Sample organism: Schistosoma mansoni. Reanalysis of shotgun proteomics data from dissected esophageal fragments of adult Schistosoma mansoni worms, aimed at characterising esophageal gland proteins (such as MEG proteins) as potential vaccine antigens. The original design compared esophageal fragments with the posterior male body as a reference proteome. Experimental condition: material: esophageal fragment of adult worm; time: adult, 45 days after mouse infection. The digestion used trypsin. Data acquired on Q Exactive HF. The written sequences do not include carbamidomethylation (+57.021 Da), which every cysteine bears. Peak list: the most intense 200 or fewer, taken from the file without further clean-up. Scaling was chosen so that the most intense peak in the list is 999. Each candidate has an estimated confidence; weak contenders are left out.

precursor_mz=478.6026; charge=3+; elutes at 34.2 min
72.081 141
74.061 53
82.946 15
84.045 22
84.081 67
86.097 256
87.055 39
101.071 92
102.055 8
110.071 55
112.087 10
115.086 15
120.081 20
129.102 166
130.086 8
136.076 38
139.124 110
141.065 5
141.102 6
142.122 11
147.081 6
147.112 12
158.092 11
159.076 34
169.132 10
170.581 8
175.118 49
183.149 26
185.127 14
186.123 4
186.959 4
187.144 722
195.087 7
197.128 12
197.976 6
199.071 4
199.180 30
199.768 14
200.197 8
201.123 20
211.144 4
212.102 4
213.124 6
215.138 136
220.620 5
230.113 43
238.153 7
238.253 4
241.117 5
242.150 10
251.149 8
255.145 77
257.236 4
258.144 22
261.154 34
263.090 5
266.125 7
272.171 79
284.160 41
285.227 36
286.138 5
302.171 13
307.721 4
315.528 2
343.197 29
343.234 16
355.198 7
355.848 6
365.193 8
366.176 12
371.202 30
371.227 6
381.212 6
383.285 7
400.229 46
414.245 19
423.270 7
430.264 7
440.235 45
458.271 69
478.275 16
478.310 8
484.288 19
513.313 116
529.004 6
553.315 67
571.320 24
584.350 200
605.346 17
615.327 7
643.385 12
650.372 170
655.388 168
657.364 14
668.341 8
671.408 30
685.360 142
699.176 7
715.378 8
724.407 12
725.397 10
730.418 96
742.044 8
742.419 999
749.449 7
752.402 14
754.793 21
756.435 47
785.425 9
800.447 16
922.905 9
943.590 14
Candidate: RVDISNVPLHGAR
Reliability: 0.99
Calculated monoisotopic mass: 1432.7899 Da
Precursor error: -2.7 ppm
Explained intensity: 21%
Bonds covered: 8 of 12
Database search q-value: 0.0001
Protein's organism: Schistosoma mansoni
Precursor neutral mass: 1432.786 Da
Stretches of unproven order: R1-D3, H10-A12
Peaks accounted for: {"72.081": "imm V", "86.097": "imm L/I", "87.055": "imm N", "110.071": "imm H", "112.087": "imm R-NH3", "120.081": "b2-NH3++", "158.092": "y1-NH3", "175.118": "y1", "220.620": "y4++", "266.125": "HGA internal", "371.202": "b3", "440.235": "y4", "484.288": "b4", "553.315": "y5", "571.320": "b5", "650.372": "y6", "657.364": "a6", "668.341": "b6-NH3", "685.360": "b6", "749.449": "y7"}
Apparently also in the isolation window: TLSAALQPR, charge 2, m/z 478.78; its peaks: b2 215.138, y2 272.171, b3 302.171, y3 400.229, y4 513.313, y5 584.350, y6 655.388, y7 742.419